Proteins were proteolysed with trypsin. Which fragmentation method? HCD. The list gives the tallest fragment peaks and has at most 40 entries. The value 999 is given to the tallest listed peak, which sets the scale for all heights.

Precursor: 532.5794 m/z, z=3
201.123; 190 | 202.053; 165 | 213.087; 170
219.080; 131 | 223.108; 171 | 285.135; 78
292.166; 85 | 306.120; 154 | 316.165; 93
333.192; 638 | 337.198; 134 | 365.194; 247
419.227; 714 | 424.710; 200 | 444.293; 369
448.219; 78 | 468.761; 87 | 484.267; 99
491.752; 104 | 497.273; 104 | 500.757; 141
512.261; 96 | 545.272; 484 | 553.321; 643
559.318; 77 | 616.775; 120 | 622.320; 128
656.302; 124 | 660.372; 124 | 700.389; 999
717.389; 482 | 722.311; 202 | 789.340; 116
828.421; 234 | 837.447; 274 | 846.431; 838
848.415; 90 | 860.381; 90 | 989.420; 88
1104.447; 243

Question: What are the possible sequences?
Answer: LSYKDEADEPDWK
Assignment confidence: 99%

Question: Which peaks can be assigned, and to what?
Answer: y2 at 333.192, y3 at 448.219, y4 at 545.272, y6 at 789.340, y7 at 860.381, y8 at 989.420, y9 at 1104.447, y10^2 at 616.775, b2 at 201.123, y2-NH3 at 316.165, y5-H2O at 656.302

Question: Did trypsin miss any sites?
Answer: Uncut after K4; total 1.